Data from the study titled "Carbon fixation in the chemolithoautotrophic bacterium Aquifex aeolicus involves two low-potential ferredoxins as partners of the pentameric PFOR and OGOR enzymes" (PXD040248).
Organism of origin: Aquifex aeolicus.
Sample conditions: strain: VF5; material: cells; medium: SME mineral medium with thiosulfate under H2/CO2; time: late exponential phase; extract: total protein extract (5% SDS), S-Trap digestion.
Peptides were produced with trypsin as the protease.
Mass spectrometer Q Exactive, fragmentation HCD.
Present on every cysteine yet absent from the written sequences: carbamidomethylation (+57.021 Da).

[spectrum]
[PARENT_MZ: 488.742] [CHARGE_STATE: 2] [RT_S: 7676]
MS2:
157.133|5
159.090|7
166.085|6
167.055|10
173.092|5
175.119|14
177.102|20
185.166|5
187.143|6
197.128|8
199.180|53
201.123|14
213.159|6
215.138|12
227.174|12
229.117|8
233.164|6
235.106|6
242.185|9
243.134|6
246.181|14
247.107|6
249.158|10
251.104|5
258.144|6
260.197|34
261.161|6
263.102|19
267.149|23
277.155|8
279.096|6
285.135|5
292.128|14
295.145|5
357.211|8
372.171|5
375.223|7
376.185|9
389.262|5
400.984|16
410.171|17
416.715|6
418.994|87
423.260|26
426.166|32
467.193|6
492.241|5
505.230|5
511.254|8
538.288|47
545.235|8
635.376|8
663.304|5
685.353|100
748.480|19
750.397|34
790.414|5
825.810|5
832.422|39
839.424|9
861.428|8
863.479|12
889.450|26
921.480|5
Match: SGFFDYLK, confident, 99%
PTMs: none; Share of listed intensity explained: 37%; Backbone bonds with an ion: 6 of 7; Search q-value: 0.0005; Protein: Mannosyltransferase A (mtfA, O67183); Position in protein: 302-309; Observed mass: 975.469 Da; Order not shown by the fragments: L7-K8
Peak annotations:
| m/z | ion |
|---|---|
| 242.185 | y2-H2O |
| 260.197 | y2 |
| 292.128 | b3 |
| 410.171 | int(FFD) |
| 416.715 | y6(2+) |
| 423.260 | y3 |
| 426.166 | int(FDY) |
| 467.193 | int(GFFD) |
| 538.288 | y4 |
| 685.353 | y5 |
| 832.422 | y6 |
| 889.450 | y7 |